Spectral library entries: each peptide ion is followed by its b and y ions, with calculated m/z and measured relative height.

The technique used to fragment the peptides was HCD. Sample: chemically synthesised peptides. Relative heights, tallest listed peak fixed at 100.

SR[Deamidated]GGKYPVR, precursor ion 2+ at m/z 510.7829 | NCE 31
175.119 <10> y1, 245.124 <7> b2, 302.146 <1> b3, 360.214 <3> y6++
371.240 <19> y3, 388.724 <36> y7++, 467.267 <3> y8++, 534.303 <25> y4
662.398 <5> y5, 719.420 <10> y6, 776.441 <100> y7

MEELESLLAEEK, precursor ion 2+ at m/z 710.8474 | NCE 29
261.090 <82> b2, 276.155 <10> y2, 390.133 <48> b3, 476.235 <22> y4
503.217 <9> b4, 589.319 <33> y5, 702.403 <7> y6, 789.435 <73> y7
918.478 <76> y8, 1031.562 <51> y9, 1160.604 <100> y10, 1289.647 <28> y11

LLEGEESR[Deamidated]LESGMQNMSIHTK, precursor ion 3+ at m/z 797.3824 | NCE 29
147.113 <3> y1, 227.175 <100> b2, 248.160 <18> y2, 356.218 <15> b3
385.219 <34> y3, 479.742 <3> y8++, 498.303 <10> y4, 542.282 <4> b5
545.263 <3> y9++, 573.773 <4> y10++, 579.288 <3> b10++, 585.336 <32> y5
617.289 <13> y11++, 681.811 <11> y12++, 716.376 <16> y6, 738.353 <17> y13++
830.419 <30> y7, 860.411 <10> y15++, 915.442 <5> b8, 924.933 <5> y16++
958.477 <22> y8, 1017.965 <23> y18++, 1028.526 <3> b9, 1082.486 <33> y19++
1089.518 <5> y9, 1146.539 <25> y10, 1233.571 <40> y11, 1362.614 <27> y12
1475.698 <17> y13